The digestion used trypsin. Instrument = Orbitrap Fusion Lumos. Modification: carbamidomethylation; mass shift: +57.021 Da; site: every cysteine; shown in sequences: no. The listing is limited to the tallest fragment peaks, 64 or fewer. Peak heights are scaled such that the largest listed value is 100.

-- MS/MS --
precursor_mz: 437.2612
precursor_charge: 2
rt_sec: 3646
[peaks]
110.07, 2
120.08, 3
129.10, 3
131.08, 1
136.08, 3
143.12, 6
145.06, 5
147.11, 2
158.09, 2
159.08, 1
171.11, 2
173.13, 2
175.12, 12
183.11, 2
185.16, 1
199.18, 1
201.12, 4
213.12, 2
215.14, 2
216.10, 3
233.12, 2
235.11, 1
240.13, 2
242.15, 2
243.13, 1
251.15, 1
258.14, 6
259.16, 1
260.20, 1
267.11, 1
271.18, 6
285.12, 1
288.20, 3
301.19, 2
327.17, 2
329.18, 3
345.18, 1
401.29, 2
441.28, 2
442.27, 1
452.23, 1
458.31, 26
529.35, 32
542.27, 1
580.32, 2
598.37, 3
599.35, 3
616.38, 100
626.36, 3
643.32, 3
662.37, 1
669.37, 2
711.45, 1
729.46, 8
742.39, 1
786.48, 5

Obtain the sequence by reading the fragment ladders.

The precursor m/z of 437.2612 at charge 2+ translates to a neutral mass of 872.508 Da.

We read the y series from the C-terminus, starting from water plus a proton (19.018):
y1 175.12: +156.10 = R
y2 288.20: +113.08 = L/I
y3 401.29: +113.09 = L/I
y4 458.31: +57.02 = G
y5 529.35: +71.04 = A
y6 616.38: +87.03 = S
y7 729.46: +113.08 = L/I
y8 786.48: +57.02 = G
The gap from the last y ion to the whole peptide (MH+) is 87.04, which corresponds to S

Beginning at a proton (1.007), read the b ions from the N-terminus:
b2 145.06: +144.05 = possibly G + S
b3 258.14: +113.08 = L/I
b4 345.18: +87.04 = S

The matched peptide is SGLSAGLLR, calculated mass 872.508 Da. The mass differences alone cannot distinguish L from I.

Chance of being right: 99%
Explained peaks:
ion	m/z
y1	175.12
y2	288.20
y3	401.29
y4	458.31
y5	529.35
y6	616.38
y7	729.46
y8	786.48
b2	145.06
b3	258.14
b4	345.18
y1-NH3	158.09
y2-NH3	271.18
y4-NH3	441.28
y6-H2O	598.37
y6-NH3	599.35
y7-H2O	711.45
b3-H2O	240.13
b4-H2O	327.17
int SA-CO	131.08
int GL-CO	143.12
int SA	159.08
int GL	171.11
int LS-CO	173.13
int LS-H2O	183.11
int LS	201.12
int SAG	216.10
int AGL	242.15
int GLSA	329.18